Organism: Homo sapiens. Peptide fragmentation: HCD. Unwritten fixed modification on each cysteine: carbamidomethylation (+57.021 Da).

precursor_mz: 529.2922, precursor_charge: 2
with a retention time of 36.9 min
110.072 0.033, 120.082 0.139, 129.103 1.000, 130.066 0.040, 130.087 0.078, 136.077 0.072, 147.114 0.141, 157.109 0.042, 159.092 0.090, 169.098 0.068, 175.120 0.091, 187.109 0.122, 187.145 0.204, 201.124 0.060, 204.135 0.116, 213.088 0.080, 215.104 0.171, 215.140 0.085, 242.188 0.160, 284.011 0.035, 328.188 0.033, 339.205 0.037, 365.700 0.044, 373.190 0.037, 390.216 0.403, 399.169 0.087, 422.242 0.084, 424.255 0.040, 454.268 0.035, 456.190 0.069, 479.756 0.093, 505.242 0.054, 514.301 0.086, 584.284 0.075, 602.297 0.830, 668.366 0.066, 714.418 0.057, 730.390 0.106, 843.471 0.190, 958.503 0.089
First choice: VDLKPDWGK
P(correct): 99%
Mods: none
Formula: C49H76N12O14
Calculated monoisotopic mass: 1056.5604 Da
Precursor error: +8.9 ppm
Explained intensity: 80%
Backbone bonds with an ion: 8 of 8
Protein's organism: Homo sapiens
Precursor neutral mass: 1056.570 Da
Residues the ladder does not order: none
Marked peaks: 129.103 = y1-H2O | 130.087 = y1-NH3 | 147.114 = y1 | 159.092 = W immonium | 187.109 = a2 | 204.135 = y2 | 213.088 = internal PD | 215.104 = b2 | 242.188 = internal LK | 328.188 = b3 | 365.700 = y6++ | 373.190 = y3-NH3 | 390.216 = y3 | 399.169 = internal PDW | 422.242 = y7++ | 454.268 = internal DLKP | 456.190 = internal PDWG | 479.756 = y8++ | 505.242 = y4 | 584.284 = y5-H2O | 602.297 = y5 | 668.366 = b6 | 730.390 = y6 | 843.471 = y7 | 958.503 = y8